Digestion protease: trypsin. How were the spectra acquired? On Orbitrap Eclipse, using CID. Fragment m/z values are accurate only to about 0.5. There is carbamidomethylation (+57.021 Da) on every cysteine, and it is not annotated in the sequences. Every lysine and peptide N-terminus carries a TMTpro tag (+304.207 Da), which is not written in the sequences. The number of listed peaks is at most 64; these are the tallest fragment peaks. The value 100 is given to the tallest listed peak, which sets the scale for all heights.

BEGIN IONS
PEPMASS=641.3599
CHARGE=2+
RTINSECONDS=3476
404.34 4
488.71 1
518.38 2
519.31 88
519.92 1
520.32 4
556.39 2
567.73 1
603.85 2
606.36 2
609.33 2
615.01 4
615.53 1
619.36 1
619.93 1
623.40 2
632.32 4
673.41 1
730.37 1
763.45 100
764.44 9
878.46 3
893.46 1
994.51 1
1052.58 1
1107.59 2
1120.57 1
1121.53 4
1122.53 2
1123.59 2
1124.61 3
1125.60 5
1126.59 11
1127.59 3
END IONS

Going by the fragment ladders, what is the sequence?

Precursor: m/z 641.3599; charge: 2+; neutral mass: 1280.705 Da.

In the b series, reading runs from the N-terminus and begins at a proton (1.007):
b1 404.34: +403.33 = V with the terminal +304.21
b2 519.31: +114.97 = D
b4 673.41: +154.10 = a gap consistent with G + P
b5 730.37: +56.96 = G
b6 893.46: +163.09 = Y
b7 994.51: +101.05 = T
b8 1107.59: +113.08 = L/I
Subtract the last b ion from the whole peptide (MH+, less water): 156.11 = R

Together the steps give VD<154.10>GYTLR, with each open stretch written as its mass. Leu and Ile weigh the same, so both are written L.

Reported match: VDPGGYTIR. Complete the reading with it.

154.10: PG, 154.074 by calculation
Its calculated mass is 1280.705 Da, and the precursor gives 1280.705.

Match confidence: secure
Fragment ions: 763.45 -> y7, 519.31 -> b2, 764.44 -> y7 M+1, 632.32 -> p-H2O 2+, 404.34 -> b1, 878.46 -> y8, 1107.59 -> b8, 730.37 -> b5, 893.46 -> b6, 673.41 -> b4, 994.51 -> b7